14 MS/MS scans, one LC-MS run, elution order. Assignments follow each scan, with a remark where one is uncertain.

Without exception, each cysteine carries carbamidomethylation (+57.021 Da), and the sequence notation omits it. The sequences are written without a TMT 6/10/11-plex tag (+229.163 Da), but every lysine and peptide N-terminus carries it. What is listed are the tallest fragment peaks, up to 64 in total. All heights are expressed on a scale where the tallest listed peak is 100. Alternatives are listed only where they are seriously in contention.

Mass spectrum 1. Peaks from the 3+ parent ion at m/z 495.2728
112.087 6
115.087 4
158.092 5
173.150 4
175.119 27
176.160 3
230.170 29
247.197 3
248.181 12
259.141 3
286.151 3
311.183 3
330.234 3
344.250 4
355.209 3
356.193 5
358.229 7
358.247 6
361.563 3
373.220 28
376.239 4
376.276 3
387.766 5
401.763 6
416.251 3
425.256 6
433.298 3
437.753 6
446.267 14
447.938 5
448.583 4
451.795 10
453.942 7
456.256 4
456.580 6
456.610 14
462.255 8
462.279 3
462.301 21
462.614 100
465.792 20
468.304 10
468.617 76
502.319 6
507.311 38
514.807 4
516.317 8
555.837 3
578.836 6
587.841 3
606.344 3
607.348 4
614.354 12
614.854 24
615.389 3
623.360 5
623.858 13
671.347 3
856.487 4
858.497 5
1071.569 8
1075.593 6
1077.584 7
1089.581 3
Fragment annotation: 175.119 [y1 +R]; 373.220 [y3 +PT]; 358.229 [b1 +Q]; 358.247 [b2++ +K]; 401.763 [b3++ +S]; 465.792 [b4++ +Q]; 158.092 [y1-NH3]; 259.141 [y2-NH3]; 355.209 [y3-H2O]; 356.193 [y3-NH3]; 456.256 [y4-H3PO4]; 671.347 [y6-H3PO4]; 514.807 [y7-H3PO4++]; 507.311 [b5-H3PO4++]; 555.837 [b6-H3PO4++]; 330.234 [a1]; 462.614 [precursor-H3PO4+++]; 112.087 [immonium R-NH3]; 230.170 [intact tag]
Top candidate: QKSQT[+79.9663]PTR - 99%
Precursor error: +0.3 ppm | Measured neutral mass: 1482.797 Da | Residues the ladder does not order: P6-T7

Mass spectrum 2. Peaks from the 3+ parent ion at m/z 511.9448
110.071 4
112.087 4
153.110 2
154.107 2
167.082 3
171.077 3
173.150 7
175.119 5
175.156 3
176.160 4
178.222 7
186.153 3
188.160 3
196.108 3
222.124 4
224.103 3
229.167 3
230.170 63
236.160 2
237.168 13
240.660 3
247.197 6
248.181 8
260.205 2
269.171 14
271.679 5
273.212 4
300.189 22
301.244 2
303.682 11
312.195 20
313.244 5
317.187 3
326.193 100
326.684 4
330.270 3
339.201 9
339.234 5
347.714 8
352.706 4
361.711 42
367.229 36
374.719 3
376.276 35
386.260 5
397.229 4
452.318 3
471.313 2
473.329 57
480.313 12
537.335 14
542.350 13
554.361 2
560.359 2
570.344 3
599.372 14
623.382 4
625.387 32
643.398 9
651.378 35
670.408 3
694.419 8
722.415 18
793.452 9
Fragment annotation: 376.276 [y1 +K]; 473.329 [y2 +P]; 237.168 [y2++]; 367.229 [b1 +H]; 480.313 [b2 +L]; 240.660 [b2++]; 537.335 [b3 +G]; 269.171 [b3++]; 651.378 [b4 +N]; 326.193 [b4++]; 722.415 [b5 +A]; 361.711 [b5++]; 793.452 [b6 +A]; 397.229 [b6++]; 542.350 [y3-H3PO4]; 271.679 [y3-H3PO4++]; 643.398 [y4-H3PO4]; 317.187 [b4-H2O++]; 352.706 [b5-H2O++]; 339.234 [a1]; 452.318 [a2]; 623.382 [a4]; 694.419 [a5]; 110.071 [immonium H]; 230.170 [intact tag]
Top candidate: HLGNAATS[+79.9663]PK - 95%; or HLGNAAT[+79.9663]SPK - 5%
The fragments leave the site open.
Precursor error: +0.5 ppm | Measured neutral mass: 1532.813 Da | Residues the ladder does not order: T7-S8

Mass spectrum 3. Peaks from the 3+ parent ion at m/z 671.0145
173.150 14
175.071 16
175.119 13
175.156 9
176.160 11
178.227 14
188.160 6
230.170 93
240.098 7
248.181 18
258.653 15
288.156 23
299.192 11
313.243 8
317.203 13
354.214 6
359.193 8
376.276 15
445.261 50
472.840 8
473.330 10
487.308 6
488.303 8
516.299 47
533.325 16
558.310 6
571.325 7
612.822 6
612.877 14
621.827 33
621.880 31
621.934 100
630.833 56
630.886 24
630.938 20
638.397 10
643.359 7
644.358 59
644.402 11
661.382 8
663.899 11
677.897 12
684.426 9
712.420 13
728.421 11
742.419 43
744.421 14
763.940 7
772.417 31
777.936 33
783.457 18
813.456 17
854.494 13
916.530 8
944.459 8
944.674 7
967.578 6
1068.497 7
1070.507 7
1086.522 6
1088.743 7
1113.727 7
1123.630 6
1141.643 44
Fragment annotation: 317.203 [b1 +S]; 445.261 [b2 +Q]; 516.299 [b3 +A]; 644.358 [b4 +Q]; 772.417 [b5 +Q]; 677.897 [b8++ +PQK]; 742.419 [b9++ +E]; 777.936 [b10++ +A]; 813.456 [b11++ +A]; 175.071 [y2-H3PO4]; 288.156 [y3-H3PO4]; 359.193 [y4-H3PO4]; 916.530 [y7-H3PO4]; 1141.643 [y9-H3PO4]; 571.325 [y9-H3PO4++]; 488.303 [a3]; 744.421 [a5]; 712.420 [PQKE internal]; 783.457 [PQKEA internal]; 854.494 [PQKEAA internal]; 230.170 [intact tag]
Top candidate: SQAQQPQKEAALS[+79.9663]S - 60%; or SQAQQPQKEAALSS[+79.9663] - 35%
The fragments leave the site open.
Measured neutral mass: 2010.022 Da

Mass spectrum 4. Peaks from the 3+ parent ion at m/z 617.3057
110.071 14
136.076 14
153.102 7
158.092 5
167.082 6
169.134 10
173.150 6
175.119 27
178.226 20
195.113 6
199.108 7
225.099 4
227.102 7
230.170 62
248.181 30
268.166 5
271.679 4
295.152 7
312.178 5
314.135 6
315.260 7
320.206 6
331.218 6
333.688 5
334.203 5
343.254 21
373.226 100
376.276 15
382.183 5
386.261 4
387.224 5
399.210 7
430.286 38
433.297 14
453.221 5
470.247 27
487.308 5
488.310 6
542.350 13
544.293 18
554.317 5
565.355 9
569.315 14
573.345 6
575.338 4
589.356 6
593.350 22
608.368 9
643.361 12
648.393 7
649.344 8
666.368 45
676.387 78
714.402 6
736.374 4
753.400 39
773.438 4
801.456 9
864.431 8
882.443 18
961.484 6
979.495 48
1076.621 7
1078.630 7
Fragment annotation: 175.119 [y1 +R]; 312.178 [y2 +H]; 399.210 [y3 +S]; 470.247 [y4 +A]; 569.315 [y5 +V]; 666.368 [y6 +P]; 333.688 [y6++]; 753.400 [y7 +S]; 882.443 [y8 +E]; 979.495 [y9 +P]; 343.254 [b1 +I]; 430.286 [b2 +S]; 593.350 [b3 +Y]; 158.092 [y1-NH3]; 295.152 [y2-NH3]; 382.183 [y3-NH3]; 453.221 [y4-NH3]; 649.344 [y6-NH3]; 736.374 [y7-NH3]; 864.431 [y8-H2O]; 961.484 [y9-H2O]; 575.338 [b3-H2O]; 676.387 [b4-H3PO4]; 773.438 [b5-H3PO4]; 315.260 [a1]; 565.355 [a3]; 195.113 [PP internal]; 199.108 [PE-CO internal]; 225.099 [SH internal]; 227.102 [PE internal]; 268.166 [PVA internal]; 314.135 [PES internal]; 110.071 [immonium H]; 136.076 [immonium Y]; 230.170 [intact tag]
Top candidate: ISYT[+79.9663]PPESPVASHR - 99%
Precursor error: -1.2 ppm | Measured neutral mass: 1848.895 Da | Residues the ladder does not order: T4-P5

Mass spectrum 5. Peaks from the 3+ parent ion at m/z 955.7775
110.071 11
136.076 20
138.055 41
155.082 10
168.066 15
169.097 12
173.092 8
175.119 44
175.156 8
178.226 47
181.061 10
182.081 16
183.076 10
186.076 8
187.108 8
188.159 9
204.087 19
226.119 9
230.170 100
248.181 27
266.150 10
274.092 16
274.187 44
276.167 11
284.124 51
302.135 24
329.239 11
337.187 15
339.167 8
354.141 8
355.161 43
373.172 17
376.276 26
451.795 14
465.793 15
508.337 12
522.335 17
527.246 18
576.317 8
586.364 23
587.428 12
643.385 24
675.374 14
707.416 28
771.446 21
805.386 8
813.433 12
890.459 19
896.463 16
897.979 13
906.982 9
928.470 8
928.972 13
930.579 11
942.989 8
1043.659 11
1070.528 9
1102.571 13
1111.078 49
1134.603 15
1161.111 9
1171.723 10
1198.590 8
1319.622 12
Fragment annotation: 182.081 [y1 +Y]; 587.428 [b1 +K]; 930.579 [b4 +QSQ]; 465.793 [b4++]; 1043.659 [b5 +I]; 522.335 [b5++]; 1171.723 [b6 +Q]; 586.364 [b6++]; 643.385 [b7++ +N]; 707.416 [b8++ +Q]; 771.446 [b9++ +Q]; 906.982 [b12-H3PO4++]; 136.076 [immonium Y]; 230.170 [intact tag]
Top candidate: KQSQIQNQQSS[+79.9663]DLDSDVEDY - 40%; or KQSQIQNQQS[+79.9663]SDLDSDVEDY - 35%; or KQSQIQNQQSSDLDS[+79.9663]DVEDY - 10%
The fragments leave the site open.
Measured neutral mass: 2864.311 Da

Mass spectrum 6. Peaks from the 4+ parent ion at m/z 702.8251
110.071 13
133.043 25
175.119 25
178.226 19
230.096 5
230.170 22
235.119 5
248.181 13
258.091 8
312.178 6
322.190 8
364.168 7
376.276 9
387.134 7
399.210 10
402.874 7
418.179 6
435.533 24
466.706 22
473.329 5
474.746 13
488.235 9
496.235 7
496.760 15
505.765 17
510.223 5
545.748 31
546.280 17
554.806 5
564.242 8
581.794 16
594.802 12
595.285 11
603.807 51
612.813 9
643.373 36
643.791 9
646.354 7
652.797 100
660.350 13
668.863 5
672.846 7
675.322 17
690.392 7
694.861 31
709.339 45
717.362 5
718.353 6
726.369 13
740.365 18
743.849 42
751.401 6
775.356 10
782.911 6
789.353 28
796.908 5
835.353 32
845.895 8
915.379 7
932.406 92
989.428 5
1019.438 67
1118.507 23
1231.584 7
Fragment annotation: 175.119 [y1 +R]; 312.178 [y2 +H]; 399.210 [y3 +S]; 546.280 [y4 +F]; 675.322 [y5 +E]; 835.353 [y6 +C]; 418.179 [y6++]; 932.406 [y7 +P]; 466.706 [y7++]; 1019.438 [y8 +S]; 510.223 [y8++]; 1118.507 [y9 +V]; 1231.584 [y10 +L]; 488.235 [b6++]; 545.748 [b7++ +D]; 364.168 [b7+++]; 595.285 [b8++ +V]; 652.797 [b9++ +D]; 435.533 [b9+++]; 709.339 [b10++ +L]; 789.353 [b11++ +C]; 845.895 [b12++ +L]; 915.379 [y7-NH3]; 743.849 [y12-H2O++]; 643.373 [b4-H3PO4]; 322.190 [b4-H3PO4++]; 496.760 [b7-H3PO4++]; 603.807 [b9-H3PO4++]; 643.791 [b9-H2O++]; 660.350 [b10-H3PO4++]; 740.365 [b11-H3PO4++]; 796.908 [b12-H3PO4++]; 230.096 [PC-CO internal]; 235.119 [PH internal]; 258.091 [PC internal]; 387.134 [PCE internal]; 564.242 [PHDVD internal]; 110.071 [immonium H]; 133.043 [immonium C(cam)]; 230.170 [intact tag]
Top candidate: RSTS[+79.9663]PHDVDLCLVSPCEFSHR - 70%; or RS[+79.9663]TSPHDVDLCLVSPCEFSHR - 15%; or RST[+79.9663]SPHDVDLCLVSPCEFSHR - 10%
The fragments leave the site open.
Measured neutral mass: 2807.271 Da

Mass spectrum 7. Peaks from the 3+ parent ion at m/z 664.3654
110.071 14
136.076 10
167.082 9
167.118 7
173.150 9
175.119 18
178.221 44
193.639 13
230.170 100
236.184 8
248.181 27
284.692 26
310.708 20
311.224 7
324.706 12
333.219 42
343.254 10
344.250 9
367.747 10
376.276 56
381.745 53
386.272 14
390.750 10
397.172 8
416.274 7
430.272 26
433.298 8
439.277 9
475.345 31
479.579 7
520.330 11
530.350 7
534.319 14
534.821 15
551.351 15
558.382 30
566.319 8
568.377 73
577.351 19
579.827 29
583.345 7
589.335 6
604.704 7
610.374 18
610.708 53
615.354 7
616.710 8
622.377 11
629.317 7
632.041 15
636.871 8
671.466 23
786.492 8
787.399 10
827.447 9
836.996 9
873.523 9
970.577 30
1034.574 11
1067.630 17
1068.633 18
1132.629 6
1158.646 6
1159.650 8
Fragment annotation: 376.276 [y1 +K]; 475.345 [y2 +V]; 622.377 [y3 +M[+15.9949]]; 1034.574 [y7]; 566.319 [y8++ +P]; 386.272 [b1 +R]; 193.639 [b1++]; 558.382 [y3-CH4SO]; 671.466 [y4-CH4SO]; 786.492 [y5-CH4SO]; 873.523 [y6-CH4SO]; 970.577 [y7-CH4SO]; 1067.630 [y8-CH4SO]; 534.319 [y8-CH4SO++]; 568.377 [b3-H3PO4]; 284.692 [b3-H3PO4++]; 333.219 [b4-H3PO4++]; 381.745 [b5-H3PO4++]; 430.272 [b6-H3PO4++]; 1158.646 [b9-H3PO4]; 579.827 [b9-H3PO4++]; 397.172 [PPSD internal]; 230.170 [intact tag]; 534.821 [y8-CH4SO++ M+1]; 1068.633 [y8-CH4SO M+1]; 1159.650 [b9-H3PO4 M+1]
Top candidate: RIS[+79.9663]PPPPSDLM[+15.9949]VK - 99%
Precursor error: +0.8 ppm | Measured neutral mass: 1990.074 Da | Residues the ladder does not order: I2-P5, P7-L10

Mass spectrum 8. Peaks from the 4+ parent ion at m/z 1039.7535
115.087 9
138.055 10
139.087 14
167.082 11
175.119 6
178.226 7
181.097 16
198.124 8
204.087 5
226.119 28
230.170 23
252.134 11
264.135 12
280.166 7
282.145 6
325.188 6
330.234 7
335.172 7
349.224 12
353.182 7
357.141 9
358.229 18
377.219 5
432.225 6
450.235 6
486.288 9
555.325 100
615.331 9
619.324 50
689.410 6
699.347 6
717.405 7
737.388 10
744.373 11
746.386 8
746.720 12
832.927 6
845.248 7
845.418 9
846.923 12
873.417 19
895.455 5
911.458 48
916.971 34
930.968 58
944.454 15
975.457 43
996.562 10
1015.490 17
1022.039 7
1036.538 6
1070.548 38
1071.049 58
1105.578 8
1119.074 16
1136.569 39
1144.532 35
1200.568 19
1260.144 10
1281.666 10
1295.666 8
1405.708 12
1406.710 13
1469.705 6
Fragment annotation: 175.119 [y1 +R]; 619.324 [y5]; 975.457 [y9]; 1200.568 [y11 +PQ]; 1469.705 [y14 +PTA]; 358.229 [b1 +Q]; 486.288 [b2 +Q]; 615.331 [b3 +E]; 744.373 [b4 +E]; 873.417 [b5 +E]; 944.454 [b6 +A]; 1015.490 [b7 +A]; 1144.532 [b8 +E]; 699.347 [b10++ +PR]; 846.923 [b13++ +PPT]; 895.455 [b14++ +P]; 930.968 [b15++ +A]; 555.325 [y5-CH4SO]; 911.458 [y9-CH4SO]; 1136.569 [y11-CH4SO]; 1405.708 [y14-CH4SO]; 1070.548 [b18-H3PO4++]; 1119.074 [b19-H3PO4++]; 330.234 [a1]; 845.418 [a5]; 198.124 [PQ-CO internal]; 226.119 [PQ internal]; 264.135 [PPS-H2O internal]; 282.145 [PPS internal]; 353.182 [PPSA internal]; 357.141 [PSGD internal]; 450.235 [PPPSA internal]; 230.170 [intact tag]; 1071.049 [b18-H3PO4++ M+1]; 1406.710 [y14-CH4SO M+1]
Top candidate: QQEEEAAEPRPPTPAPLS[+79.9663]PPPSAPTAPQPSGDPLM[+15.9949]SR - 98%
Precursor error: +0.6 ppm | Measured neutral mass: 4154.985 Da | Residues the ladder does not order: P9-R10, P11-T13, P16-A23, P24-A26, P27-Q28, P29-D32, P33-S36

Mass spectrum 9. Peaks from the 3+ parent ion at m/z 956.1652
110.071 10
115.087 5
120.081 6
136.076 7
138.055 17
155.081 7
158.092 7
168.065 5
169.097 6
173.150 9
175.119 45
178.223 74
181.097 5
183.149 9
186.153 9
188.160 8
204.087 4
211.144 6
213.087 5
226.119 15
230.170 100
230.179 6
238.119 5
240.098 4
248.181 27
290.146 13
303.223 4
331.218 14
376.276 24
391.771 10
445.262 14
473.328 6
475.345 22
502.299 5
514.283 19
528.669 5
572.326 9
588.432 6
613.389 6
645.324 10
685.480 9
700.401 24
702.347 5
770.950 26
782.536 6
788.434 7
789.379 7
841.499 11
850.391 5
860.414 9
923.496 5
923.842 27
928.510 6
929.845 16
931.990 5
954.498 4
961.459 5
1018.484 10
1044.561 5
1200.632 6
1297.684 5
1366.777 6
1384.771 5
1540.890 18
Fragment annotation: 175.119 [y1 +R]; 290.146 [y2 +D]; 502.299 [y4 +LV]; 700.401 [y6 +PT]; 928.510 [y8 +VE]; 1540.890 [y12]; 770.950 [y12++]; 331.218 [b1 +T]; 445.262 [b2 +N]; 158.092 [y1-NH3]; 514.283 [b3-H3PO4]; 645.324 [b4-H3PO4]; 702.347 [b5-H3PO4]; 789.379 [b6-H3PO4]; 860.414 [b7-H3PO4]; 961.459 [b8-H3PO4]; 1018.484 [b9-H3PO4]; 303.223 [a1]; 613.389 [PGTK internal]; 841.499 [PGTKVE internal]; 230.170 [intact tag]
Top candidate: TNS[+79.9663]MGSATGPLPGTKVEPTLVDR - 95%; or TNSMGS[+79.9663]ATGPLPGTKVEPTLVDR - 5%
The fragments leave the site open.
Precursor error: +0.9 ppm | Measured neutral mass: 2865.474 Da | Residues the ladder does not order: S3-L11, P12-K15, V16-E17, P18-T19, L20-V21

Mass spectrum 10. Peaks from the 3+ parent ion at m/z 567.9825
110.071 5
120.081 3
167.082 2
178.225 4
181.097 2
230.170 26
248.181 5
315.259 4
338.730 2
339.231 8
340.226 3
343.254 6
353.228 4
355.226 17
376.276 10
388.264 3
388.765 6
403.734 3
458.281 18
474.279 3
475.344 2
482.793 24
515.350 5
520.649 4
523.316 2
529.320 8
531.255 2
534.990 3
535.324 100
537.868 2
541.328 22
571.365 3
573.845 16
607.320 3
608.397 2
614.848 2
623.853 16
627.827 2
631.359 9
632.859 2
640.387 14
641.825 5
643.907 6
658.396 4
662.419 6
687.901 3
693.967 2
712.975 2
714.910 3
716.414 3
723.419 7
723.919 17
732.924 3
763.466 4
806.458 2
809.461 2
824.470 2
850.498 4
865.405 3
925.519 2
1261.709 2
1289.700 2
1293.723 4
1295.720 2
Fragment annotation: 376.276 [y1 +K]; 340.226 [y3++ +FR]; 482.793 [y6++ +PST]; 343.254 [b1 +I]; 458.281 [b2 +D]; 571.365 [b3 +I]; 515.350 [y2-NH3]; 662.419 [y3-NH3]; 763.466 [y4-NH3]; 850.498 [y5-NH3]; 474.279 [y6-NH3++]; 573.845 [y8-H3PO4++]; 1261.709 [y9-H3PO4]; 631.359 [y9-H3PO4++]; 640.387 [b4-H3PO4]; 824.470 [b6-H3PO4]; 925.519 [b7-H3PO4]; 614.848 [b9-H3PO4++]; 315.259 [a1]; 535.324 [precursor-H3PO4+++]; 120.081 [immonium F]; 230.170 [intact tag]
Top candidate: IDIS[+79.9663]PSTFRK - 98%
Precursor error: -0.7 ppm | Measured neutral mass: 1700.926 Da | Residues the ladder does not order: P5-T7, F8-R9

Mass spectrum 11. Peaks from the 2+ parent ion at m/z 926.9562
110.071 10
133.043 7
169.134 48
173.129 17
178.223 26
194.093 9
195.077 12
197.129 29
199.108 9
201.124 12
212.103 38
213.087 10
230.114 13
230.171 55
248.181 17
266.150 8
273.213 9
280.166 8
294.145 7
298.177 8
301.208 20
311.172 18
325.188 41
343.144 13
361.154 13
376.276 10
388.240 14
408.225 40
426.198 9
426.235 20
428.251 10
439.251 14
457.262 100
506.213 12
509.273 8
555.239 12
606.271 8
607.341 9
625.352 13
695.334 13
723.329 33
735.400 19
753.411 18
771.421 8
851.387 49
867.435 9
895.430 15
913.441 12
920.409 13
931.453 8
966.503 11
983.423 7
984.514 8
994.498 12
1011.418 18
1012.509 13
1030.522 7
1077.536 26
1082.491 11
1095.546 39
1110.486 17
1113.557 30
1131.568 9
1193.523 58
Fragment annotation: 301.208 [b1 +A]; 388.240 [b2 +S]; 555.239 [b3 +S[+79.9663]]; 723.329 [b5 +PA]; 851.387 [b6 +Q]; 1011.418 [b7 +C]; 1110.486 [b8 +V]; 428.251 [y4-H2O]; 984.514 [y9-H2O]; 457.262 [b3-H3PO4]; 625.352 [b5-H3PO4]; 753.411 [b6-H3PO4]; 913.441 [b7-H3PO4]; 1012.509 [b8-H3PO4]; 1113.557 [b9-H3PO4]; 1193.523 [b9-H2O]; 273.213 [a1]; 695.334 [a5]; 983.423 [a7]; 1082.491 [a8]; 280.166 [VTP-H2O internal]; 298.177 [VTP internal]; 325.188 [PVQ internal]; 343.144 [CVT-H2O internal]; 361.154 [CVT internal]; 426.235 [TPVQ internal]; 133.043 [immonium C(cam)]; 230.171 [intact tag]
Top candidate: ASS[+79.9663]PAQCVTPVQTVV - 99%
Precursor error: -1.4 ppm | Measured neutral mass: 1851.898 Da | Residues the ladder does not order: P4-A5, T9-V15

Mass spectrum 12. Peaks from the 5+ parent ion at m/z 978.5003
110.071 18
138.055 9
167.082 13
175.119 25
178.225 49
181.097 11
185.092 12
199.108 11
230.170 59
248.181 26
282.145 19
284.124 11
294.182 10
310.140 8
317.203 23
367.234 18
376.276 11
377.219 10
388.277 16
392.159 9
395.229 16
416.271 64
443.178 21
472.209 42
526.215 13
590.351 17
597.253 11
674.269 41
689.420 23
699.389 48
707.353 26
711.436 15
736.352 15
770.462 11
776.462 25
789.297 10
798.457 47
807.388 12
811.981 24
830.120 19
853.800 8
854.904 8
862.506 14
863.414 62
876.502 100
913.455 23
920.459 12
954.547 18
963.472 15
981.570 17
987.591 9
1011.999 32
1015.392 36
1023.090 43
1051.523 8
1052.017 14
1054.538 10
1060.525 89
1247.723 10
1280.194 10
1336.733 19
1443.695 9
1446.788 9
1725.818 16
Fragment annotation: 175.119 [y1 +R]; 472.209 [y3 +CH]; 674.269 [y5 +SD]; 789.297 [y6 +D]; 1015.392 [y8 +PE]; 1443.695 [y10 +AK]; 1725.818 [y13 +PGQ]; 863.414 [y13++]; 963.472 [y15++ +SL]; 1011.999 [y16++ +P]; 1060.525 [y17++ +P]; 707.353 [y17+++]; 317.203 [b1 +S]; 416.271 [b2 +V]; 699.389 [b5 +PGE]; 798.457 [b6 +V]; 776.462 [b11++]; 811.981 [b12++ +A]; 876.502 [b13++ +E]; 981.570 [b15++ +PL]; 854.904 [y13-NH3++]; 1051.523 [y17-H2O++]; 1052.017 [y17-NH3++]; 1023.090 [b16-H3PO4++]; 388.277 [a2]; 770.462 [a6]; 167.082 [PS-H2O internal]; 181.097 [PT-H2O internal]; 185.092 [PS internal]; 199.108 [PT internal]; 282.145 [PPS internal]; 284.124 [PGE internal]; 392.159 [PLT[+79.9663] internal]; 395.229 [LPPS internal]; 443.178 [PTED internal]; 711.436 [PGQAK internal]; 110.071 [immonium H]; 230.170 [intact tag]
Top candidate: SVPGEVPEGIKAEPLT[+79.9663]PTEDALPPSLPGQAKPEDSDCHR - 90%; or SVPGEVPEGIKAEPLTPT[+79.9663]EDALPPSLPGQAKPEDSDCHR - 5%
The fragments leave the site open.
Precursor error: +0.8 ppm | Measured neutral mass: 4887.465 Da | Residues the ladder does not order: P3-E5, P7-K11, P14-L15, T16-L22, S25-L26, P27-Q29, A30-K31, P32-E33, S35-D36, C37-H38

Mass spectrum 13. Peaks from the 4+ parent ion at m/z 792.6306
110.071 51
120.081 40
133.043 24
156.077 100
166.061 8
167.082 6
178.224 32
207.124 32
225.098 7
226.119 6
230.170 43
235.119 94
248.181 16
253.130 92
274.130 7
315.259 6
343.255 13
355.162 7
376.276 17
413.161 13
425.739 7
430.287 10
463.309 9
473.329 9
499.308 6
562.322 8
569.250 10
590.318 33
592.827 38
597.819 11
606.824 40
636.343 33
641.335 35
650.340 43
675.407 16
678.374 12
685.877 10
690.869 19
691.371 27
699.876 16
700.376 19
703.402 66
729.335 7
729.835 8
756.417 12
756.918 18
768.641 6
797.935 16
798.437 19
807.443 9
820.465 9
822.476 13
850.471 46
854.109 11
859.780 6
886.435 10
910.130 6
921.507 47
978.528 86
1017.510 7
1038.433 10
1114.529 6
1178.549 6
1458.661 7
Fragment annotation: 156.077 [y1 +H]; 253.130 [y2 +P]; 413.161 [y3 +C]; 569.250 [y5 +GV]; 1038.433 [y9]; 343.255 [b1 +L]; 430.287 [b2 +S]; 590.318 [b3 +C]; 703.402 [b4 +L]; 850.471 [b5 +F]; 921.507 [b6 +A]; 978.528 [b7 +G]; 606.824 [b9++ +PH]; 650.340 [b10++ +S]; 699.876 [b11++ +V]; 756.417 [b12++ +L]; 235.119 [y2-H2O]; 729.335 [y13-H3PO4++]; 597.819 [b9-H2O++]; 641.335 [b10-H2O++]; 690.869 [b11-H2O++]; 797.935 [b13-H2O++]; 315.259 [a1]; 562.322 [a3]; 675.407 [a4]; 822.476 [a5]; 225.098 [HS internal]; 226.119 [PQ internal]; 355.162 [PQE internal]; 110.071 [immonium H]; 120.081 [immonium F]; 133.043 [immonium C(cam)]; 230.170 [intact tag]; 691.371 [b11-H2O++ M+1]; 700.376 [b11++ M+1]; 729.835 [y13-H3PO4++ M+1]; 756.918 [b12++ M+1]; 798.437 [b13-H2O++ M+1]
Top candidate: LSCLFAGPHSVLTPPRS[+79.9663]PQEDGVCPH - 50%; or LSCLFAGPHSVLT[+79.9663]PPRSPQEDGVCPH - 45%
The fragments leave the site open.
Measured neutral mass: 3166.493 Da

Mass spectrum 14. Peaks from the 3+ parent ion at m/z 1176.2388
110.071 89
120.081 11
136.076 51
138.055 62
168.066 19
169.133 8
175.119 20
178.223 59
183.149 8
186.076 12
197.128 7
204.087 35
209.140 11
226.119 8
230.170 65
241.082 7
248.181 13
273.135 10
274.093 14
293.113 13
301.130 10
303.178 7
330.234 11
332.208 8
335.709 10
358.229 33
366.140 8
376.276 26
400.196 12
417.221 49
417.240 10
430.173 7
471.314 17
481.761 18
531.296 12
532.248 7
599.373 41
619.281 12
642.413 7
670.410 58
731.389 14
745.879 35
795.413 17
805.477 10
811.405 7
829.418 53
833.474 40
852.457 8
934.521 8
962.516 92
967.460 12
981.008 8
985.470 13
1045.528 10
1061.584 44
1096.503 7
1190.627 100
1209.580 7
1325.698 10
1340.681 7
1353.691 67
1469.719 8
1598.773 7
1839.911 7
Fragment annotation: 175.119 [y1 +R]; 303.178 [y2 +Q]; 417.221 [y3 +N]; 532.248 [y4 +D]; 619.281 [y5 +S]; 829.418 [y7 +PL]; 358.229 [b1 +Q]; 471.314 [b2 +L]; 599.373 [b3 +Q]; 670.410 [b4 +A]; 833.474 [b5 +Y]; 962.516 [b6 +E]; 1061.584 [b7 +V]; 1190.627 [b8 +E]; 1353.691 [b9 +Y]; 745.879 [b10++ +H]; 795.413 [b11++ +V]; 400.196 [y3-NH3]; 811.405 [y7-H2O]; 985.470 [y9-H3PO4]; 1340.681 [y12-H3PO4]; 1469.719 [y13-H3PO4]; 1598.773 [y14-H3PO4]; 1839.911 [y16-H3PO4]; 330.234 [a1]; 642.413 [a4]; 805.477 [a5]; 934.521 [a6]; 1325.698 [a9]; 273.135 [YH-CO internal]; 293.113 [YE internal]; 301.130 [YH internal]; 430.173 [EYH internal]; 110.071 [immonium H]; 136.076 [immonium Y]; 230.170 [intact tag]
Top candidate: QLQAYEVEYHVLQEELIESS[+79.9663]PLSDNQR - 80%; or QLQAYEVEYHVLQEELIES[+79.9663]SPLSDNQR - 20%
The fragments leave the site open.
Measured neutral mass: 3525.695 Da

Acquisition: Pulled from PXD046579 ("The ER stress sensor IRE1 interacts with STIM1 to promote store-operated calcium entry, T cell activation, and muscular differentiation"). The sample was sourced from Mus musculus. Phosphoproteomic comparison of IRE1 knockout mouse embryonic fibroblasts with knockout cells re-expressing HA-tagged IRE1, grown in 25 mM glucose medium. Biological replicates of both genotypes were TMT-labelled, pooled and analysed in a single multiplexed run after phosphopeptide enrichment. Recorded for this sample: strain: mouse embryonic fibroblasts; material: cells; medium: 25 mM glucose medium; extract: Fe-NTA phosphopeptide enrichment; mixed genotypes: IRE1 knockout and IRE1 knockout with IRE1-HA re-expression. Enzymatic digestion was performed using trypsin. Recorded with HCD fragmentation (instrument: Orbitrap Fusion Lumos).